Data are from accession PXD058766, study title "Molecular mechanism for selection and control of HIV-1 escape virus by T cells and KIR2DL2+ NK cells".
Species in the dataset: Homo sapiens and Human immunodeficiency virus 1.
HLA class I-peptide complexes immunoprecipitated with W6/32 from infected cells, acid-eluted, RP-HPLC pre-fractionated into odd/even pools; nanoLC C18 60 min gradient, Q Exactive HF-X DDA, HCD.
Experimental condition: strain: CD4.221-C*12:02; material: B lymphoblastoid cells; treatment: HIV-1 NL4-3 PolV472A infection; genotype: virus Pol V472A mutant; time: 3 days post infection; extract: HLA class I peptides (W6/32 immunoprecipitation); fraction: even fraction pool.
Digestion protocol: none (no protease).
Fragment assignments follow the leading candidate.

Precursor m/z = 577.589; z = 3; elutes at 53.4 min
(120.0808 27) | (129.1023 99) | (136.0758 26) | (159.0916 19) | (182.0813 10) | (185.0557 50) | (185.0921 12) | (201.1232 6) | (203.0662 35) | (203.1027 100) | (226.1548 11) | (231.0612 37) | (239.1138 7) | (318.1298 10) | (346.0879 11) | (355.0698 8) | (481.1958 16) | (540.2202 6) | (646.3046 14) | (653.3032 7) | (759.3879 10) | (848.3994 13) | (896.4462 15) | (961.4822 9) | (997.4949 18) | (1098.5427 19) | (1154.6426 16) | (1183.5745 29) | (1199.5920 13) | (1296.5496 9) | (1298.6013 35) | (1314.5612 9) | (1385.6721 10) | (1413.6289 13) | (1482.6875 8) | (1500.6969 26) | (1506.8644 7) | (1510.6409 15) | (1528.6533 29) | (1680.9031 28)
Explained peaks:
y2	203.1027
y3	318.1298
y8	848.3994
y9	961.4822
y10	1098.5427
y11	1199.5920
y12	1385.6721
y13	1500.6969
b2	231.0612
b3	346.0879
b11	1314.5612
b12	1413.6289
b13	1528.6533
y2-H2O	185.0921
y13-H2O	1482.6875
b11-H2O	1296.5496
b13-H2O	1510.6409
a2	203.0662
int(LS)	201.1232
int(TH)	239.1138
int(DWTH)	540.2202
imm(W)	159.0916
Candidate sequences:
1. DDDWTHLSSKEVDPS, probability 0.99
Modifications: none; Molecular formula: C73H107N19O30; Cleavages seen: 9 of 14; Source protein: Sequestosome-1 (SQSTM1, Q13501); Order not fixed by the main ion series: S8-E11, P14-S15